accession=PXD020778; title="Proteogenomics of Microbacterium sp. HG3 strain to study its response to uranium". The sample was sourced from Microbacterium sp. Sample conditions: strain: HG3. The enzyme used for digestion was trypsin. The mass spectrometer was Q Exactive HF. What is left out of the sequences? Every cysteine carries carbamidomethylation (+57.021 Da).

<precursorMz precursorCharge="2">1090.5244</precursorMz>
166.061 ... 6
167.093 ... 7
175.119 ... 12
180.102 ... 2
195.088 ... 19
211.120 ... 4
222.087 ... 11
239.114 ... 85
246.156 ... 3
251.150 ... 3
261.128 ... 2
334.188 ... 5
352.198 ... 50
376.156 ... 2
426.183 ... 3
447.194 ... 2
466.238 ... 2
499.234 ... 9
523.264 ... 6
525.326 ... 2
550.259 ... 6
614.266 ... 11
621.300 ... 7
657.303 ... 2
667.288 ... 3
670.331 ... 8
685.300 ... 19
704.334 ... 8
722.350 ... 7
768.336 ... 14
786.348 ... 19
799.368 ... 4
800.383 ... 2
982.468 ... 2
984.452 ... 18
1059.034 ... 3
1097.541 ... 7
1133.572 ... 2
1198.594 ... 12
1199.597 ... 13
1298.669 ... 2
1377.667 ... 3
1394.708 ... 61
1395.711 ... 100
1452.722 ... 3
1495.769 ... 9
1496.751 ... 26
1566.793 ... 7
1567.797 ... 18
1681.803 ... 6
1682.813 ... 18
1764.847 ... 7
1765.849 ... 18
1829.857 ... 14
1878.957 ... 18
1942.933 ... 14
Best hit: THLM[Oxidation]DATPVTLGQEFGGYAR (99%)
Mods: oxidation on M4
Chemical formula: C95H146N26O31S
Precursor error: -1.2 ppm
Explained intensity: 73%
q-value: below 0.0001
Stretches of unproven order: T1-H2, P8-V9, G12-Q13, G17-Y18
Peak labels:
166.061 ... 6 unassigned
167.093 ... 7 unassigned
175.119 ... 12 y_1
180.102 ... 2 unassigned
195.088 ... 19 unassigned
211.120 ... 4 a_2
222.087 ... 11 unassigned
239.114 ... 85 b_2
246.156 ... 3 y_2
251.150 ... 3 internal HL
261.128 ... 2 internal LM[Oxidation]
334.188 ... 5 b_3-H2O
352.198 ... 50 b_3
376.156 ... 2 internal LM[Oxidation]D
426.183 ... 3 unassigned
447.194 ... 2 internal LM[Oxidation]DA
466.238 ... 2 y_4
499.234 ... 9 b_4
523.264 ... 6 y_5
525.326 ... 2 unassigned
550.259 ... 6 b_5-CH4SO
614.266 ... 11 b_5
621.300 ... 7 b_6-CH4SO
657.303 ... 2 a_6
667.288 ... 3 b_6-H2O
670.331 ... 8 y_6
685.300 ... 19 b_6
704.334 ... 8 unassigned
722.350 ... 7 b_7-CH4SO
768.336 ... 14 b_7-H2O
786.348 ... 19 b_7
799.368 ... 4 y_7
800.383 ... 2 unassigned
982.468 ... 2 b_9
984.452 ... 18 y_9
1059.034 ... 3 unassigned
1097.541 ... 7 y_10
1133.572 ... 2 unassigned
1198.594 ... 12 y_11
1199.597 ... 13 y_11 13C
1298.669 ... 2 unassigned
1377.667 ... 3 y_13-NH3
1394.708 ... 61 y_13
1395.711 ... 100 y_13 13C
1452.722 ... 3 unassigned
1495.769 ... 9 y_14
1496.751 ... 26 unassigned
1566.793 ... 7 y_15
1567.797 ... 18 unassigned
1681.803 ... 6 y_16
1682.813 ... 18 unassigned
1764.847 ... 7 y_17-CH4SO
1765.849 ... 18 unassigned
1829.857 ... 14 unassigned
1878.957 ... 18 unassigned
1942.933 ... 14 unassigned